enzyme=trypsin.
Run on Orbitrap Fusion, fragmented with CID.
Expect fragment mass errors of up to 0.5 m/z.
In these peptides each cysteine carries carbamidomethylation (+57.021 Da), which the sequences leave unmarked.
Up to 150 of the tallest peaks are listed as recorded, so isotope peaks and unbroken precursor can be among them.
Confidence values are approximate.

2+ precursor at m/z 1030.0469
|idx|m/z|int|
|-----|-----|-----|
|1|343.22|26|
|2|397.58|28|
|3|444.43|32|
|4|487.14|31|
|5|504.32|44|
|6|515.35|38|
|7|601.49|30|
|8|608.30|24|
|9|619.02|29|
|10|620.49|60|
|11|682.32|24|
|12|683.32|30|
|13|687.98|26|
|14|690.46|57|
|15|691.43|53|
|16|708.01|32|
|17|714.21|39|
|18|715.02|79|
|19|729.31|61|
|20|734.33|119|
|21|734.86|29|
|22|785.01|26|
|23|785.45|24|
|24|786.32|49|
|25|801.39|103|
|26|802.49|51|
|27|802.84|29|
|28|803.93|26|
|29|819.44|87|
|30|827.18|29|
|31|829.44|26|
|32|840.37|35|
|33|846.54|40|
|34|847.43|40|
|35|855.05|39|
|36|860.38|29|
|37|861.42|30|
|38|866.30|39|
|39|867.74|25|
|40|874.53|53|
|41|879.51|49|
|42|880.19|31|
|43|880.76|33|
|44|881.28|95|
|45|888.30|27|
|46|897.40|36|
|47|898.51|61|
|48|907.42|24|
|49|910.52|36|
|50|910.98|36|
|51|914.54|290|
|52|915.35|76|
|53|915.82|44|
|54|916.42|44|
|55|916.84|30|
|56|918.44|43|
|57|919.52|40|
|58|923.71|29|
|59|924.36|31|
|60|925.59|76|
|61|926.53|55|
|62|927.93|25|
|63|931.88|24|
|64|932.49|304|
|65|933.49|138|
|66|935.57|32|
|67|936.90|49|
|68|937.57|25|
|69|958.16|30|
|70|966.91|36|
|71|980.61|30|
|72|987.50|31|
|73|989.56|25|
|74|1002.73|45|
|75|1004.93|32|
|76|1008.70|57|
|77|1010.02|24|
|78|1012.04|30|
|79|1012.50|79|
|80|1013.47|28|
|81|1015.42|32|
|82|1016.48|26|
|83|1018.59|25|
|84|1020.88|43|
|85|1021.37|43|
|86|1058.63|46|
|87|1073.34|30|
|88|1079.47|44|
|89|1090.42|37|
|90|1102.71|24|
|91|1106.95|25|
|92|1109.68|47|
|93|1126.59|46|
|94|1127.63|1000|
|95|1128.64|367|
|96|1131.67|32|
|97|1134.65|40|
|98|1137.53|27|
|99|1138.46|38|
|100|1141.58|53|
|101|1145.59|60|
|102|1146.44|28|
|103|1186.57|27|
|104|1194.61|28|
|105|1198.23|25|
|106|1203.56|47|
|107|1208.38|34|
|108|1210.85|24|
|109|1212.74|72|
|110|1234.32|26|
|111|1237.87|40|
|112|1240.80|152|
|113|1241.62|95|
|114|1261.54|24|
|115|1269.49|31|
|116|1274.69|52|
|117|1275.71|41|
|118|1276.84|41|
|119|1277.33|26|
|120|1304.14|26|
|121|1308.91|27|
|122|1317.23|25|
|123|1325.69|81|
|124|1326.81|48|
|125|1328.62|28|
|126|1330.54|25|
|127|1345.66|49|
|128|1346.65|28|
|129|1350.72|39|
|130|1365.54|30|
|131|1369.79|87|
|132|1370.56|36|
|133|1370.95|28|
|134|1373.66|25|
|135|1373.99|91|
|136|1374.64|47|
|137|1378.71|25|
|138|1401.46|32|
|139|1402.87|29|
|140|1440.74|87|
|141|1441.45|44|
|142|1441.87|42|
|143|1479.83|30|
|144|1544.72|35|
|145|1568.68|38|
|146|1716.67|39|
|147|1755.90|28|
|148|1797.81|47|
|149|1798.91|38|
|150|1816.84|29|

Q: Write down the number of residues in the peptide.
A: It has 19 residues.

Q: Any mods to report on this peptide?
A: No modification to report.

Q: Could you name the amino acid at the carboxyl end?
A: Lysine, K.

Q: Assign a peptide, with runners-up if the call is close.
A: TYILQAELPEGDTLATVPK
Match probability: 99%

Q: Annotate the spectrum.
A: 343.22 -> y3; 444.43 -> y4; 515.35 -> y5; 690.46 -> b6; 801.39 -> b7-H2O; 819.44 -> b7; 914.54 -> b8-H2O; 915.35 -> b8-H2O+i; 932.49 -> b8; 933.49 -> b8+i; 1109.68 -> y11-H2O; 1127.63 -> y11; 1128.64 -> y11+i; 1141.58 -> b10-NH3; 1240.80 -> y12; 1241.62 -> y12+i; 1369.79 -> y13; 1440.74 -> y14; 1544.72 -> b14

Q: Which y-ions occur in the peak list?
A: y3, y4, y5, y11, y12, y13 and y14.

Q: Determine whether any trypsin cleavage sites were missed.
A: No missed sites.

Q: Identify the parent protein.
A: PsbP C-terminal domain-containing protein (AB1Y20_019110, A0AB34JTD6), residues 120 to 138.

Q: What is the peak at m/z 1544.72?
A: Assignment for m/z 1544.72: b14, i.e. the first 14 residues (TYILQAELPEGDTL), charge 1+.